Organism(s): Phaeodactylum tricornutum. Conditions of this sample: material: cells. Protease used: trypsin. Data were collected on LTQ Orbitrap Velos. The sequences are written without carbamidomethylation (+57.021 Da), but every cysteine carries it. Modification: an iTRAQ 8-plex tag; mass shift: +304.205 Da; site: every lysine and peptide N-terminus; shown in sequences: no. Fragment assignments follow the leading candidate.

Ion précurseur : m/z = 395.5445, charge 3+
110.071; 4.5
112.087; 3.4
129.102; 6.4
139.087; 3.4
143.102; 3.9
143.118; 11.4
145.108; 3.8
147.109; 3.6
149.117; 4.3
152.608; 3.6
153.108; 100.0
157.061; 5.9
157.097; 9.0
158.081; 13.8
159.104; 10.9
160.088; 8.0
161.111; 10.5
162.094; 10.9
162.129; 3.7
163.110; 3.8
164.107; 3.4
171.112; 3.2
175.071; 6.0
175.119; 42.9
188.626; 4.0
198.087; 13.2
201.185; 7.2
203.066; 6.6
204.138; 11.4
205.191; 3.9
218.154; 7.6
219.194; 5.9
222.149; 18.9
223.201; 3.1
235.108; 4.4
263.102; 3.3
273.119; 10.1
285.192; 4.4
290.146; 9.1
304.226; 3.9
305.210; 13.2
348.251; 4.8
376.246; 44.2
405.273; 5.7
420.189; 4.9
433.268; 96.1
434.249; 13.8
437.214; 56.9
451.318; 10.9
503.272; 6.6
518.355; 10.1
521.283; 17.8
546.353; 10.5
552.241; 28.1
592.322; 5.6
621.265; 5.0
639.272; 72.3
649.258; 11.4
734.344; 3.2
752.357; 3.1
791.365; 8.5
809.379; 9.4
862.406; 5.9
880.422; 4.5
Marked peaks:
175.12: y1
290.15: y2
437.21: y3
552.24: y4
639.27: y5
752.36: y6
809.38: y7
376.25: b1
433.27: b2
546.35: b3
273.12: y2-17
420.19: y3-17
621.27: y5-18
734.34: y6-18
791.37: y7-18
348.25: a1
405.27: a2
518.36: a3
143.12: int GL-28
171.11: int GL
175.07: int SD-28
203.07: int SD
235.11: int DF-28
263.10: int DF
112.09: immonium R-17
305.21: tag ion
Top candidate: AGLSDFDR
Assignment confidence: 99%
Modifications: only the fixed ones
Chemical formula: C44[13C]7H81N14[15N]O17
Calculated monoisotopic mass: 1183.6140 Da
Mass error: -2.0 ppm
Explained intensity: 56%
Bonds covered: 7 of 7
Protein: Large ribosomal subunit protein eL14 domain-containing protein (PTTT1_LOCUS45614, A0A8J9SEM6)
Position in protein: 104-111